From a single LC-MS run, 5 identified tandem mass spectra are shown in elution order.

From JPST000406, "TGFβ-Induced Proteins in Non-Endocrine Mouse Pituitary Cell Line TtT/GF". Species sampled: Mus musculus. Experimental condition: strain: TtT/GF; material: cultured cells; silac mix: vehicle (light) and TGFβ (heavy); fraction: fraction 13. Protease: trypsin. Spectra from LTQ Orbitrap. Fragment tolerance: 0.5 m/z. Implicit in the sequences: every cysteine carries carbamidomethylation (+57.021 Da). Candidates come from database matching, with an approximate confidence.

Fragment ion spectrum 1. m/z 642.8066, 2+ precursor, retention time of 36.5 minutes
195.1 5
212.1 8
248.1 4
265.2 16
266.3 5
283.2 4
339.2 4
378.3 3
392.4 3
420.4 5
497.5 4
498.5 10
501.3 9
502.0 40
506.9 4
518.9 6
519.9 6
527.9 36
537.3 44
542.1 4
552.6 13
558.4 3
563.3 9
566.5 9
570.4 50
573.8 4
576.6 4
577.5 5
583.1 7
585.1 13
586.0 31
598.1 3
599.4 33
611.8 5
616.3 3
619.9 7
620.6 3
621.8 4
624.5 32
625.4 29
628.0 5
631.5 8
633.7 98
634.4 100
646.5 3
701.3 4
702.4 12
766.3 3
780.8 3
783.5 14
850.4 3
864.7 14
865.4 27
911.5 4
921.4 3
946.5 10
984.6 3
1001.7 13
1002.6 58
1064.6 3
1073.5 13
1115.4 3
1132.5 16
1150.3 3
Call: NPAHYAEYWK(+6)
Probability correct: 99%
Theoretical neutral mass: 1283.6031 Da
Measured neutral mass: 1283.599 Da
Stretches of unproven order: none
Fragment annotation: 195.1 is b2-NH3, 212.1 is b2, 265.2 is b3-H2O, 283.2 is b3, 339.2 is y2, 420.4 is b4, 502.0 is y7^2+, 537.3 is y8^2+, 586.0 is y9^2+, 631.5 is y4, 633.7 is p-H2O^2+, 702.4 is y5, 766.3 is b7-NH3, 783.5 is b7, 865.4 is y6, 946.5 is b8, 1002.6 is y7, 1073.5 is y8, 1115.4 is b9-NH3, 1132.5 is b9

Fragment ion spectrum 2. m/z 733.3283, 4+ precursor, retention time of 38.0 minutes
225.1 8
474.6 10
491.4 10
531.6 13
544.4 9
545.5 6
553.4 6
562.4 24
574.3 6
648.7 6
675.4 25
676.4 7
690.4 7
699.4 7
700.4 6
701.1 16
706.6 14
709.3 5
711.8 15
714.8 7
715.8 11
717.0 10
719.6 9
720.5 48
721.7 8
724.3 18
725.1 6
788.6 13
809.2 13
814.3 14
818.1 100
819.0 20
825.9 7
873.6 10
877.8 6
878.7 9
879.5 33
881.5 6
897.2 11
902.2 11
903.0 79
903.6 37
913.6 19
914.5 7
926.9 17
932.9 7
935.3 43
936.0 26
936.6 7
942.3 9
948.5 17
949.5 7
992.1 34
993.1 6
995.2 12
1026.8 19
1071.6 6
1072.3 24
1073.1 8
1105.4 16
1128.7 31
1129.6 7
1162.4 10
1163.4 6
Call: SHACENDQYGK(+6)PGGCSDICLLANSHK(+6)
Probability correct: 99%
Theoretical neutral mass: 2929.2944 Da
Measured neutral mass: 2929.284 Da
Stretches of unproven order: S1-H2, C4-N6, P12-S16, N23-K26
Fragment annotation: 225.1 is b2, 491.4 is y4, 531.6 is y9^2+, 553.4 is b9^2+, 562.4 is y5, 648.7 is b11^2+, 675.4 is y6, 676.4 is y6 13C, 699.4 is b6, 706.6 is y19^3+, 788.6 is y7, 814.3 is b7, 818.1 is y15^2+, 877.8 is b16^2+, 879.5 is y23^3+, 903.0 is y24^3+, 913.6 is y17^2+, 935.3 is b17^2+, 942.3 is b8, 948.5 is y8, 949.5 is y8 13C, 992.1 is b18^2+, 995.2 is y18^2+, 1072.3 is b19^2+, 1105.4 is b9, 1128.7 is b20^2+, 1162.4 is b10, 1163.4 is b10 13C

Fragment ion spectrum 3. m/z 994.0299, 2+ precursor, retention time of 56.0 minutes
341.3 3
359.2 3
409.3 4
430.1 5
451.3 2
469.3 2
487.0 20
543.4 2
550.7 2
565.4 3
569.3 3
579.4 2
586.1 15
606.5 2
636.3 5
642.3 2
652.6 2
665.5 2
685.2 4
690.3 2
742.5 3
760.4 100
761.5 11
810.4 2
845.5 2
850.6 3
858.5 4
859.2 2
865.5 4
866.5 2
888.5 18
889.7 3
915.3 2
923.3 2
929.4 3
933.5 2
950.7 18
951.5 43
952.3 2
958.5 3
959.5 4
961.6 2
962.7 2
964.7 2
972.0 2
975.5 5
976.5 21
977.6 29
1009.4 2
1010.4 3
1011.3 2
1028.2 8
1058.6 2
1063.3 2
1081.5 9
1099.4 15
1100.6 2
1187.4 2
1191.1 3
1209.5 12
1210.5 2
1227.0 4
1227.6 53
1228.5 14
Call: AASISAVSLEVAQPGPSSGPR(+6)
Probability correct: 90%
Theoretical neutral mass: 1986.0477 Da
Measured neutral mass: 1986.045 Da
Stretches of unproven order: A2-S5, A6-E10, P14-R21
Fragment annotation: 430.1 is b5, 760.4 is y8, 761.5 is y8 13C, 888.5 is y9, 929.4 is b10, 958.5 is y20^2+, 959.5 is y10, 1010.4 is b11-H2O, 1011.3 is b11-H2O 13C, 1028.2 is b11, 1058.6 is y11, 1081.5 is b12-H2O, 1099.4 is b12, 1100.6 is b12 13C, 1209.5 is b13-H2O, 1227.6 is b13, 1228.5 is b13 13C

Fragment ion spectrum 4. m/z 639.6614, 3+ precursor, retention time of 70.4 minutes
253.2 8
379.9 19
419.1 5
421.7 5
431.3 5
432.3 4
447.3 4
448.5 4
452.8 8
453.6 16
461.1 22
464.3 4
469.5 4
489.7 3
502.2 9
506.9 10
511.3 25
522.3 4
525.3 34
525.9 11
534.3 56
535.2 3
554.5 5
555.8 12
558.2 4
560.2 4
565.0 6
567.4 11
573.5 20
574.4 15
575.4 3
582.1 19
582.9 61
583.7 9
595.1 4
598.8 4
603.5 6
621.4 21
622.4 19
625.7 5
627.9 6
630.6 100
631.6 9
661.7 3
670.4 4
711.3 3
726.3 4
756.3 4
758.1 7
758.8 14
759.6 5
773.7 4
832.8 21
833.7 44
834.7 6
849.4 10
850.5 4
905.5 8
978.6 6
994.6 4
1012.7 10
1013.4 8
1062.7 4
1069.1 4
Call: DHPAFAPLYFPTELHR(+6)
Probability correct: 99%
Theoretical neutral mass: 1915.9676 Da
Measured neutral mass: 1915.962 Da
Stretches of unproven order: D1-H2, P3-L8, P11-E13, L14-R16
Fragment annotation: 253.2 is b2, 379.9 is y6^2+, 431.3 is y3, 453.6 is y7^2+, 506.9 is b9^2+, 525.9 is y8-H2O^2+, 621.4 is b6-H2O, 849.4 is b8, 850.5 is b8 13C, 905.5 is y7, 994.6 is b9-H2O, 1012.7 is b9

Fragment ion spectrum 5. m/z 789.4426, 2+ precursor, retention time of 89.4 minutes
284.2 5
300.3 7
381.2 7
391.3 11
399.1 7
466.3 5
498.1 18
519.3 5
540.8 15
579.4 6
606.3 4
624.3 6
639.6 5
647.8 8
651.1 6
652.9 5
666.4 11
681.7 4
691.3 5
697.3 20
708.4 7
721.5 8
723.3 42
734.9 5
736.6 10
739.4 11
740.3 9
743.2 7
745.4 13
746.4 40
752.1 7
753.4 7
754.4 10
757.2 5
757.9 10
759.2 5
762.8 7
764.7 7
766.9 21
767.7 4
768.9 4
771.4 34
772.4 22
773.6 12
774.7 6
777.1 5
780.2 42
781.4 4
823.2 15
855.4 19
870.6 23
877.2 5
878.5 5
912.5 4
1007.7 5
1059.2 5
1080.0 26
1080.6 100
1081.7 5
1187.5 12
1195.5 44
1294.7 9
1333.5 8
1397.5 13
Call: LAVVDPLFGM(ox)QPIR(+6)
Probability correct: 99%
Theoretical neutral mass: 1576.8743 Da
Measured neutral mass: 1576.871 Da
Stretches of unproven order: L1-A2, P6-L7, P12-I13
Fragment annotation: 284.2 is b3, 391.3 is y3, 498.1 is b5, 519.3 is y4, 540.8 is y9^2+, 647.8 is y11^2+, 666.4 is y5, 697.3 is y12^2+, 708.4 is b7, 723.3 is y6, 780.2 is p-H2O^2+, 855.4 is b8, 870.6 is y7, 912.5 is b9, 1080.6 is y9, 1081.7 is y9 13C, 1187.5 is b11, 1195.5 is y10, 1294.7 is y11, 1397.5 is b13